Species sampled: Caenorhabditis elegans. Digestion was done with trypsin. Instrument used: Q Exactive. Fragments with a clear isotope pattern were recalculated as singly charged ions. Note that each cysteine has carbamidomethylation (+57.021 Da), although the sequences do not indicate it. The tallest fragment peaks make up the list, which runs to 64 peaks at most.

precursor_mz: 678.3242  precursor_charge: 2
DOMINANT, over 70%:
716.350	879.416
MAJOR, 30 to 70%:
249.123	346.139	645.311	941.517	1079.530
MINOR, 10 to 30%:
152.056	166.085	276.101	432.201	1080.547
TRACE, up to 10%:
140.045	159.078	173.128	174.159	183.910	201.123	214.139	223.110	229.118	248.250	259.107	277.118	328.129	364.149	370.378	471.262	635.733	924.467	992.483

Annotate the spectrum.
173.128 int. SL-CO; 201.123 int. SL; 249.123 a2; 259.107 b2-H2O; 276.101 y2; 277.118 b2; 346.139 b3-H2O; 364.149 b3; 432.201 y3; 645.311 y5; 716.350 y6; 879.416 y7; 1079.530 y9; 1080.547 b9

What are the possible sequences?
1. EFSLYANVRPC - 0.99

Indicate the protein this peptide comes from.
Probable isocitrate dehydrogenase [NAD] subunit alpha, mitochondrial (idha-1, Q93714), residues 110 to 120.